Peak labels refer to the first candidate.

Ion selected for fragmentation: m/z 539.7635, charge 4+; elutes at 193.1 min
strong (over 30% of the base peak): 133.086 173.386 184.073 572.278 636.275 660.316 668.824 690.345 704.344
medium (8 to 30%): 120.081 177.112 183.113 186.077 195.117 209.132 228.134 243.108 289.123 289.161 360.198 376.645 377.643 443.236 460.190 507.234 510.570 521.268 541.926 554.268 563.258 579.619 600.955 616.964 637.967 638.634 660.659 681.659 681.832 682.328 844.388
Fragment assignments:
289.161 → y2
360.198 → y3
507.234 → y4
636.275 → y5
844.388 → y15^2
228.134 → b2
443.236 → y4-CH4SO
572.278 → y5-CH4SO
Peptide: LNQIGTLTETLNAIEM(ox)ANR and a calcium ion in place of two protons (+37.947 Da), position not fixed by the fragments, toss-up, 40% / another sequence or form, toss-up, 60%
Measured neutral mass: 2155.025 Da

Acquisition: Digestion enzyme: trypsin. Instrument: Orbitrap Fusion; fragmentation: HCD.